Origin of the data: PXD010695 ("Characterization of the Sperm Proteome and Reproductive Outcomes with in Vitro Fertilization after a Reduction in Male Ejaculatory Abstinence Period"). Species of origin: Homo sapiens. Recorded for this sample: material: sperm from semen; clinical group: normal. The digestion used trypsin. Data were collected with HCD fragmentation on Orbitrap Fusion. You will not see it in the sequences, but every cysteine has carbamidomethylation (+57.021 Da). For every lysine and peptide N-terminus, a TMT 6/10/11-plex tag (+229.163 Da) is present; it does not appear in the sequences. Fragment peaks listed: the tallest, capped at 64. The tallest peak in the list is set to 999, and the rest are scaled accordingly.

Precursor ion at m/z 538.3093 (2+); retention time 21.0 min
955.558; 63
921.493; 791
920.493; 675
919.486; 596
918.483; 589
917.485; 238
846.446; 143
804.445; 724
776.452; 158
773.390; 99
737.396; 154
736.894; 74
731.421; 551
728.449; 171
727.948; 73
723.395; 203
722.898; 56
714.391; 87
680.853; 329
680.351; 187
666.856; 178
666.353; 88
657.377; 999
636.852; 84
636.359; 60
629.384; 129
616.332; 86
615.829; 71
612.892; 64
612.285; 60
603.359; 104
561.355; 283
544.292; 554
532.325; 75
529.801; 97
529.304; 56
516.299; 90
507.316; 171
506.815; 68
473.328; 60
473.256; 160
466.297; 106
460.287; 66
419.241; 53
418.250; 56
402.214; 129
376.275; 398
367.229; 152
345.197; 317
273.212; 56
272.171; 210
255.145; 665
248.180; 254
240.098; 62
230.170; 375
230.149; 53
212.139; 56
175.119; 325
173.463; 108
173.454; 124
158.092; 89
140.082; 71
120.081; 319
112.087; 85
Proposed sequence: DQALFPR - 99%
Formula: C46[13C]4H79N12[15N]O13
Calculated monoisotopic mass: 1074.6025 Da
Intensity explained: 46%
Cleavages seen: 6 of 6
From protein: Testis-specific expressed protein 55 (TEX55, Q96M34)
Residues: 436-442
Taxon: Homo sapiens
Order taken from the database: none
Matched peaks:
955.558; 63 "?"
921.493; 791 "?"
920.493; 675 "?"
919.486; 596 "?"
918.483; 589 "?"
917.485; 238 "?"
846.446; 143 "?"
804.445; 724 "b5"
776.452; 158 "a5"
773.390; 99 "?"
737.396; 154 "?"
736.894; 74 "?"
731.421; 551 "y6"
728.449; 171 "?"
727.948; 73 "?"
723.395; 203 "?"
722.898; 56 "?"
714.391; 87 "y6-NH3"
680.853; 329 "?"
680.351; 187 "?"
666.856; 178 "?"
666.353; 88 "?"
657.377; 999 "b4"
636.852; 84 "?"
636.359; 60 "?"
629.384; 129 "a4"
616.332; 86 "?"
615.829; 71 "?"
612.892; 64 "?"
612.285; 60 "?"
603.359; 104 "y5"
561.355; 283 "?"
544.292; 554 "b3"
532.325; 75 "y4"
529.801; 97 "?"
529.304; 56 "p-H2O 2+"
516.299; 90 "a3"
507.316; 171 "?"
506.815; 68 "?"
473.328; 60 "?"
473.256; 160 "b2"
466.297; 106 "?"
460.287; 66 "?"
419.241; 53 "y3"
418.250; 56 "?"
402.214; 129 "y3-NH3"
376.275; 398 "?"
367.229; 152 "?"
345.197; 317 "b1"
273.212; 56 "?"
272.171; 210 "y2"
255.145; 665 "y2-NH3"
248.180; 254 "?"
240.098; 62 "?"
230.170; 375 "intact tag"
230.149; 53 "?"
212.139; 56 "?"
175.119; 325 "y1"
173.463; 108 "?"
173.454; 124 "?"
158.092; 89 "y1-NH3"
140.082; 71 "?"
120.081; 319 "imm. F"
112.087; 85 "imm. R-NH3"